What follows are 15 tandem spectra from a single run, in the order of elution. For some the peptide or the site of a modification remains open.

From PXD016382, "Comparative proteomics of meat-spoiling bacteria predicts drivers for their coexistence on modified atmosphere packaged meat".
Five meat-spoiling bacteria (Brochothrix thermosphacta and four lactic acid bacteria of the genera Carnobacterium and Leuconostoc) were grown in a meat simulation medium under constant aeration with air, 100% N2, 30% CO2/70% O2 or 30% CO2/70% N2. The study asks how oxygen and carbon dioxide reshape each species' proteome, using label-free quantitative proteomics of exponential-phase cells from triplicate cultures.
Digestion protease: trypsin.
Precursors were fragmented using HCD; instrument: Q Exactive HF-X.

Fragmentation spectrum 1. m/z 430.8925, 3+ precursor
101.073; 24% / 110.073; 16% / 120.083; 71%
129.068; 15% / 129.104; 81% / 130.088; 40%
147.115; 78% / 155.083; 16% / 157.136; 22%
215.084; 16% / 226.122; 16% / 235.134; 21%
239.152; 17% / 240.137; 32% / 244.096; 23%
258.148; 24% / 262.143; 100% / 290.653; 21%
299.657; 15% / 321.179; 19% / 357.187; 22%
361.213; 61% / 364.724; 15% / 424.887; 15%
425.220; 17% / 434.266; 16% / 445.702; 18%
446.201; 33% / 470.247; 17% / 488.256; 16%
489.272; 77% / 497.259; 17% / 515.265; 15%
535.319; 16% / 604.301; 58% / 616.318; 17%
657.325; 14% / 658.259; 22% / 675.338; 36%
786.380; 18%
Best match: [-17.0265]-QKFTQADGAVDK
Certainty: strong
Modified residues: cyclisation to pyroglutamate on the N-terminus
Formula: C56H87N15O20
Theoretical neutral mass: 1289.6252 Da
Residues whose order the peaks leave open: Q1-K2, F3-T4, G8-A9
Identified fragments: y1 (147.115); y2 (262.143); y3 (361.213); y5 (489.272); y6 (604.301); y7 (675.338); b2 (240.137); b4 (488.256); b5 (616.318); b10^2 (515.265); y1-H2O (129.104); y1-NH3 (130.088); y7-H2O (657.325); b4-H2O (470.247); b5-H2O^2 (299.657); precursor-H2O^3 (424.887); int. GA (129.068); int. ADG (244.096); immonium Q (101.073); immonium F (120.083); precursor-H2O^3 13C (425.220)

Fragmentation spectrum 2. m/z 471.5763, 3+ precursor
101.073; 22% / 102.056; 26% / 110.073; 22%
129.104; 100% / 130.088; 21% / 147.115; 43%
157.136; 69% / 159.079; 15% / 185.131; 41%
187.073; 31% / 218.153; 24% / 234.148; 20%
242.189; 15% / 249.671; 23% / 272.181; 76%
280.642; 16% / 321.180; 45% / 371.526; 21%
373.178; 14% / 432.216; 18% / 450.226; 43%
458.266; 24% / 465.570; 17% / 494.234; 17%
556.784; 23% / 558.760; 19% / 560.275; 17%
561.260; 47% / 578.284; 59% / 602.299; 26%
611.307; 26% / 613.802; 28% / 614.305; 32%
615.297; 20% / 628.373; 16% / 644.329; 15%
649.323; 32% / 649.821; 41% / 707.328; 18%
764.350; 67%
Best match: QTAPIYHSNEPR
Certainty: weak
Identified fragments: y5 (602.299); y9^2 (556.784); a1 (101.073); precursor-H2O^3 (465.570); immonium E (102.056); immonium H (110.073)

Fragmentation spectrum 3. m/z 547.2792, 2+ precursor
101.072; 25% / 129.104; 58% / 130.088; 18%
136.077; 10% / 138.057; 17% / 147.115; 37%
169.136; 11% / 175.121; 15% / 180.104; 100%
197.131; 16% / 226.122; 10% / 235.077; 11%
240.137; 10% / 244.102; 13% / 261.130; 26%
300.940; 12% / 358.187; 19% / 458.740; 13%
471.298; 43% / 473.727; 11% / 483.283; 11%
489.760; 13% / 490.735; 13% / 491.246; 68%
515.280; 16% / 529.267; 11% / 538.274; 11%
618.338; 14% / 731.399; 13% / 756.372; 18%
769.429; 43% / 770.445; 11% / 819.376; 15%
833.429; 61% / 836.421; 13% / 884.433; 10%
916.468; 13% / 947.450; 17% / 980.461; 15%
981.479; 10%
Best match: IM[+15.9949]SQM[+15.9949]PNLK
Certainty: very strong
Modified residues: oxidation on M2 and oxidation on M5
Formula: C45H80N12O15S2
Theoretical neutral mass: 1092.5308 Da
Residues whose order the peaks leave open: S3-Q4, P6-L8
Identified fragments: y1 (147.115); y4 (471.298); y5 (618.338); y7 (833.429); y8 (980.461); y8^2 (490.735); b2 (261.130); b8 (947.450); y1-H2O (129.104); y1-NH3 (130.088); y7-CH4SO (769.429); y8-CH4SO (916.468); y8-CH4SO^2 (458.740); b2-CH4SO (197.131); precursor-CH4SO^2 (515.280); precursor-H2O^2 (538.274); immonium Q (101.072)

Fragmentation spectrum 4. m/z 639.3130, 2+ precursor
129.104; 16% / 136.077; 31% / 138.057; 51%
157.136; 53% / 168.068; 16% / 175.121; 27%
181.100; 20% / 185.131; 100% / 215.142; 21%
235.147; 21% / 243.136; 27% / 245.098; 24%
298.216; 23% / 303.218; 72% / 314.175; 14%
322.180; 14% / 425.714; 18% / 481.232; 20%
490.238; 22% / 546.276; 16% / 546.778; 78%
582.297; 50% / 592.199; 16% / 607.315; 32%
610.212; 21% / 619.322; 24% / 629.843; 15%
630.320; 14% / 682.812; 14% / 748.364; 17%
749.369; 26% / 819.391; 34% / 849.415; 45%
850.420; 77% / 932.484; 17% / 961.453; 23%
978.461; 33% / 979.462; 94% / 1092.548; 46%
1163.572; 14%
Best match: M[+15.9949]PTLDTEQQAK
Certainty: strong
Modified residues: oxidation on M1
Formula: C52H88N14O21S
Theoretical neutral mass: 1276.5969 Da
Residues whose order the peaks leave open: M1-P2, D5-K11
Identified fragments: y7 (819.391); y8 (932.484); b2 (245.098)

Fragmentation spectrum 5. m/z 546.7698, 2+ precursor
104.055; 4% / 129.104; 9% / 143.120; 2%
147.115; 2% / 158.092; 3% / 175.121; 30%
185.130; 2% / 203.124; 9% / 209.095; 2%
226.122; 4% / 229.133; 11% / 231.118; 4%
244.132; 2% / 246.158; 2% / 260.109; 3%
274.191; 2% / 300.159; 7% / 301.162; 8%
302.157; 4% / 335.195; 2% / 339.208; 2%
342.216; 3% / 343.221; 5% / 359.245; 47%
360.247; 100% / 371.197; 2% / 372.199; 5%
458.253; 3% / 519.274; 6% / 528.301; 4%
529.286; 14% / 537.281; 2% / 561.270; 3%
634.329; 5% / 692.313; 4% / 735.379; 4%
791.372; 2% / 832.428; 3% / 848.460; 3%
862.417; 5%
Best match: MVAVMGDNQK
Certainty: strong
Modified residues: none
Formula: C44H77N13O15S2
Theoretical neutral mass: 1091.5104 Da
Residues whose order the peaks leave open: M1-V2, G6-Q9
Identified fragments: y1 (147.115); y5 (561.270); y6 (692.313); y8 (862.417); b2 (231.118); b3 (302.157); y1-H2O (129.104); a2 (203.124); immonium M (104.055)

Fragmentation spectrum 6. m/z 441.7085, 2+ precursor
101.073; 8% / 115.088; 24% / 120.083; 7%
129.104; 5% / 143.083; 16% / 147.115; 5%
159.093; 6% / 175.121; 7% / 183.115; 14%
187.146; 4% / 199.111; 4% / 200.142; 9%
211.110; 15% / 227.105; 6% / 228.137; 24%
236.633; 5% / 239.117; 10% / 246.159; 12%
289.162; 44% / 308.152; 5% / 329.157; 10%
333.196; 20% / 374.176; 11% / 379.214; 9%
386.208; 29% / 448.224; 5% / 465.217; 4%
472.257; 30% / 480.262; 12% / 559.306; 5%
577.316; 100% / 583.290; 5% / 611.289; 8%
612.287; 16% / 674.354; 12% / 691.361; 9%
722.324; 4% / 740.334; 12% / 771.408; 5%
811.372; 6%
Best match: AAEYDWK
Certainty: very strong
Modified residues: none
Formula: C41H55N9O13
Theoretical neutral mass: 881.3919 Da
Residues whose order the peaks leave open: none
Identified fragments: y1 (147.115); y2 (333.196); y3 (448.224); y4 (611.289); y5 (740.334); y6 (811.372); b2 (143.083); y1-H2O (129.104); y5-H2O (722.324); a2 (115.088); immonium W (159.093)

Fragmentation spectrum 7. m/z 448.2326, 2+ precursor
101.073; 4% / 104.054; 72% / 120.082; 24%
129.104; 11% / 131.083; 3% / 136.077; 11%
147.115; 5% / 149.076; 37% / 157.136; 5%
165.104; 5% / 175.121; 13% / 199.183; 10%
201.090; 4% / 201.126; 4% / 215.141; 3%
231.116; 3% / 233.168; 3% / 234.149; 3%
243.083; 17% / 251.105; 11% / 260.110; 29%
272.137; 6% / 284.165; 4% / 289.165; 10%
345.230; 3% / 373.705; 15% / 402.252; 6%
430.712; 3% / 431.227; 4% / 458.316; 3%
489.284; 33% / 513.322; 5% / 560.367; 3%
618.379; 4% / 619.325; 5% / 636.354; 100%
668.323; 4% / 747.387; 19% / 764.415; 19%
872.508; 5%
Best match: MQFSINR
Certainty: very strong
Modified residues: none
Formula: C38H62N12O11S
Theoretical neutral mass: 894.4382 Da
Residues whose order the peaks leave open: none
Identified fragments: y1 (175.121); y2 (289.165); y3 (402.252); y4 (489.284); y5 (636.354); y6 (764.415); b2 (260.110); y2-NH3 (272.137); y5-NH3 (619.325); y6-NH3 (747.387); y6-H2O^2 (373.705); b2-NH3 (243.083); int. SI (201.126); immonium Q (101.073); immonium M (104.054); immonium F (120.082)

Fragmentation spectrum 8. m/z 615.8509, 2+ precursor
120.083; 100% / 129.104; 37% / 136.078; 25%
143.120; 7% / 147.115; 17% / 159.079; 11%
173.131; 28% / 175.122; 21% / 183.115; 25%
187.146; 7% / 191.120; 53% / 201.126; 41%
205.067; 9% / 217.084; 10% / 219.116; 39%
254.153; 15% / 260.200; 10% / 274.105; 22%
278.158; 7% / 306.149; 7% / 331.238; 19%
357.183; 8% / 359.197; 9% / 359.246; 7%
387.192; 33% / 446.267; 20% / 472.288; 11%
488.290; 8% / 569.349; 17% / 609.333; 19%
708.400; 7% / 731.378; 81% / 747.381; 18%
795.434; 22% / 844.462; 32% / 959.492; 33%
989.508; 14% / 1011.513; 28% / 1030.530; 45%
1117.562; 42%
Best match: KIELPTAAEMK
Certainty: strong
Modified residues: none
Formula: C54H95N13O17S
Theoretical neutral mass: 1229.6690 Da
Residues whose order the peaks leave open: K1-I2, E3-L4, P5-E9
Identified fragments: y1 (147.115); y2 (278.158); y7 (747.381); y9 (989.508)

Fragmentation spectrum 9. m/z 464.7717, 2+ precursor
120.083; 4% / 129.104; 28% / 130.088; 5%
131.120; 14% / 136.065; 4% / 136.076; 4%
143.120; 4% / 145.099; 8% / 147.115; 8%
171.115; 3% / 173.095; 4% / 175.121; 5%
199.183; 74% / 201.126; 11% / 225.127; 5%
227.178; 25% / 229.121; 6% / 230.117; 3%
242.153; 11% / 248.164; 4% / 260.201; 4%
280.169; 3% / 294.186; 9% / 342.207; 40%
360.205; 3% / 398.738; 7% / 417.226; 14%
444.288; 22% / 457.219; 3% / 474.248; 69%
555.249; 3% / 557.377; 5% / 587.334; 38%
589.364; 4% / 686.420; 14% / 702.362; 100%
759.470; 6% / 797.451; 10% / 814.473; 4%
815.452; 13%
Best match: ILDLGGGAGR
Certainty: weak
Runners-up: LLDLGGGAGR [weak]
The I/L forms fit the peaks equally well.
Identified fragments for the first candidate: y1 (175.121); y4 (360.205); y5 (417.226); y6 (474.248); y7 (587.334); y8 (702.362); y9 (815.452); b2 (227.178); b3 (342.207); y6-NH3 (457.219); a2 (199.183); int. LG-CO (143.120); int. LG (171.115); int. LD-CO (201.126); int. LD (229.121)

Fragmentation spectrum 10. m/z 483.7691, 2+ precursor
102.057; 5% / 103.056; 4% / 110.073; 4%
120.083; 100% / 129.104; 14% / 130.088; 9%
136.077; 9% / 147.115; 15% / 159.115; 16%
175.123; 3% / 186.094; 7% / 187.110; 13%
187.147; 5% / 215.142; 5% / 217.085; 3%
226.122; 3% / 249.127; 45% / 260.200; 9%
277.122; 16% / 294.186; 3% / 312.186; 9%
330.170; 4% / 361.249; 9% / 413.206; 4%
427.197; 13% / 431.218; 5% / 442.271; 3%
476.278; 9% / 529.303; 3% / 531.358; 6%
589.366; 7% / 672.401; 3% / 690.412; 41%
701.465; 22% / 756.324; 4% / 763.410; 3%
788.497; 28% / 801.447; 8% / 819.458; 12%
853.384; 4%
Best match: FETLDTLK
Certainty: very strong
Modified residues: none
Formula: C44H71N9O15
Theoretical neutral mass: 965.5070 Da
Residues whose order the peaks leave open: none
Identified fragments: y1 (147.115); y2 (260.200); y3 (361.249); y4 (476.278); y5 (589.366); y6 (690.412); y7 (819.458); b2 (277.122); y1-H2O (129.104); y1-NH3 (130.088); y6-H2O (672.401); y7-H2O (801.447); a2 (249.127); int. TL-CO (187.147); int. TL (215.142); int. DT (217.085); int. TLD (330.170); int. TLDT (431.218); immonium E (102.057); immonium F (120.083)

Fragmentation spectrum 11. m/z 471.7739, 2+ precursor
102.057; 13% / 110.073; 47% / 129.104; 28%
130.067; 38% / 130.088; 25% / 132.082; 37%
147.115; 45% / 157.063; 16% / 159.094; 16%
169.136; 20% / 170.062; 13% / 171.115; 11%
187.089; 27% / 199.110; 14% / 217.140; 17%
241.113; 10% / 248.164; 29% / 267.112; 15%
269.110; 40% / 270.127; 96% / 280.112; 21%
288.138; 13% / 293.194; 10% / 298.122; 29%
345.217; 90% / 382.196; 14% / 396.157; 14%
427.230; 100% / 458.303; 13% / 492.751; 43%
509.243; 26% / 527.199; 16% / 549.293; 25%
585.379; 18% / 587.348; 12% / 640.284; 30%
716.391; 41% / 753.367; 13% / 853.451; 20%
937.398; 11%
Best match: EDLPIISR
Certainty: weak
Identified fragments: y5 (585.379); y5^2 (293.194); a1 (102.057)

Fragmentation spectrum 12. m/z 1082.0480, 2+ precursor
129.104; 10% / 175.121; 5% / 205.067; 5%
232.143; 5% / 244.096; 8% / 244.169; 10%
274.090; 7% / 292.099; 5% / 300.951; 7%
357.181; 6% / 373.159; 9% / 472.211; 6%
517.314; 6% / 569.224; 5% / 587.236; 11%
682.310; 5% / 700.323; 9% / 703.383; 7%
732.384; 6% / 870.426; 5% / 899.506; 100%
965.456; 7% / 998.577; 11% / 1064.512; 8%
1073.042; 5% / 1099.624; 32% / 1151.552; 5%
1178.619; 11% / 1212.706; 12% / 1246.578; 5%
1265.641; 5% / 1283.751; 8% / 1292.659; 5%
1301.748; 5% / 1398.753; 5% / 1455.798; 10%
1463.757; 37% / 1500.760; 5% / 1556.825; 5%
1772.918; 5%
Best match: GM[+15.9949]SVTDTGDAITVPVGEATLGR
Certainty: very strong
Modified residues: oxidation on M2
Formula: C89H151N25O35S
Theoretical neutral mass: 2162.0525 Da
Residues whose order the peaks leave open: G1-M2, T5-D6, G8-D9, P14-V15, G16-E17, A18-L20
Identified fragments: y1 (175.121); y2 (232.143); y5 (517.314); y7 (703.383); y9 (899.506); y10 (998.577); y11 (1099.624); y12 (1212.706); y13 (1283.751); y15 (1455.798); y16 (1556.825); y18 (1772.918); b2 (205.067); b3 (292.099); b3-H2O (274.090); b4-H2O (373.159); b13-H2O (1246.578); precursor-H2O^2 (1073.042)
Probably mixed in: DAGIDDLPTSPTYEQVTAAAK (2+, m/z 1082.04): b3 (244.096); b4 (357.181); b5 (472.211); b6 (587.236); b7 (700.323); y11 (1178.619); y14 (1463.757)

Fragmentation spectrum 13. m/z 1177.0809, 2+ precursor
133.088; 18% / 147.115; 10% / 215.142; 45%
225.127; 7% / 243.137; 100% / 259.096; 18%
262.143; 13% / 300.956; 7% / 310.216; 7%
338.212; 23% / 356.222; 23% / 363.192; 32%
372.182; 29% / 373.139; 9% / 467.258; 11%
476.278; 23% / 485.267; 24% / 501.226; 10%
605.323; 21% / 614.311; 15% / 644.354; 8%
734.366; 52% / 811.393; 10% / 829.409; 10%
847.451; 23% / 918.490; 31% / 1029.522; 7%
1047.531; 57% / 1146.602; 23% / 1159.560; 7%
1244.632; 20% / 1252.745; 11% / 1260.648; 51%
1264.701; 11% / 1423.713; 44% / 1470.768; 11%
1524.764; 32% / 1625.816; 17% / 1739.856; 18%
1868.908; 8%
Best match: EIIEENTTYNVEAIEELTDK
Certainty: very strong
Modified residues: none
Formula: C101H161N23O41
Theoretical neutral mass: 2352.1220 Da
Residues whose order the peaks leave open: E1-I2
Identified fragments: y1 (147.115); y2 (262.143); y3 (363.192); y4 (476.278); y5 (605.323); y6 (734.366); y7 (847.451); y8 (918.490); y9 (1047.531); y10 (1146.602); y11 (1260.648); y12 (1423.713); y13 (1524.764); y14 (1625.816); y15 (1739.856); y16 (1868.908); b2 (243.137); b3 (356.222); b4 (485.267); b5 (614.311); b7 (829.409); y9-H2O (1029.522); b2-H2O (225.127); b3-H2O (338.212); b4-H2O (467.258); b7-H2O (811.393); a2 (215.142); int. EE (259.096); int. IEE (372.182); int. EEN (373.139)

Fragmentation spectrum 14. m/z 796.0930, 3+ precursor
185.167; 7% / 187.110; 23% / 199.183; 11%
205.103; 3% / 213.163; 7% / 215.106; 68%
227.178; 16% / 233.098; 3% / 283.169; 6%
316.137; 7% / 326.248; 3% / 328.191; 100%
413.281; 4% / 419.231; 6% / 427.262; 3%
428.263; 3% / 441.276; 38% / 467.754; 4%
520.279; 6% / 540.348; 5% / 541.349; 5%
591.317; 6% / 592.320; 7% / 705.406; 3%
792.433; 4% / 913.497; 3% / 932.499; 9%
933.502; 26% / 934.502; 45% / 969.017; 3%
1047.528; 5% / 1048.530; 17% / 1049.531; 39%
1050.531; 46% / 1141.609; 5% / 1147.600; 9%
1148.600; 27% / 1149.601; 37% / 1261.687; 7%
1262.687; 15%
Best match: MTTVQELTEIVGNNHIITSASK
Certainty: weak
Identified fragments: y11 (1141.609); y15^2 (792.433); y17^2 (913.497); b2 (233.098); y18-NH3^2 (969.017); b3-H2O (316.137); a2 (205.103)

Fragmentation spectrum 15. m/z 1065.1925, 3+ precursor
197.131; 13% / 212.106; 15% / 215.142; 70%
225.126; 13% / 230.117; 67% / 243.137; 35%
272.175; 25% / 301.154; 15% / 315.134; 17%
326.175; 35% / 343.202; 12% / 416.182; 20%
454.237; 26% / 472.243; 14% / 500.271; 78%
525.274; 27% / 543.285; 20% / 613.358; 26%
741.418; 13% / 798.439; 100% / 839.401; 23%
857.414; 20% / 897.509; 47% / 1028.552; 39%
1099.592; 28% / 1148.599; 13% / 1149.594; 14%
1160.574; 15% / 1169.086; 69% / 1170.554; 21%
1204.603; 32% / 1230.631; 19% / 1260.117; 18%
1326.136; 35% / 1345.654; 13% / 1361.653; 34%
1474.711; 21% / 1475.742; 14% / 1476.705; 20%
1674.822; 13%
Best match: EITQADQAPELWHTVEDMAMVGQLPMPR
Certainty: very strong
Modified residues: none
Formula: C138H217N37O44S3
Theoretical neutral mass: 3192.5042 Da
Residues whose order the peaks leave open: E1-I2, T3-Q4, D6-Q7, P9-H13, T14-V15, P25-M26, P27-R28
Identified fragments: y2 (272.175); y4 (500.271); y5 (613.358); y6 (741.418); y7 (798.439); y8 (897.509); y9 (1028.552); y10 (1099.592); y11 (1230.631); y12 (1345.654); y13 (1474.711); y15 (1674.822); y20^2 (1169.086); y21^2 (1204.603); y23^2 (1326.136); y24^2 (1361.653); b2 (243.137); b4 (472.243); b5 (543.285); b8 (857.414); y20-NH3^2 (1160.574); y22-NH3^2 (1260.117); b2-H2O (225.126); b3-H2O (326.175); b4-H2O (454.237); b5-H2O (525.274); b8-H2O (839.401); a2 (215.142); int. TQ-H2O (212.106); int. TQ (230.117); int. TQA (301.154); int. QAD (315.134); int. ITQ (343.202); int. TQAD (416.182)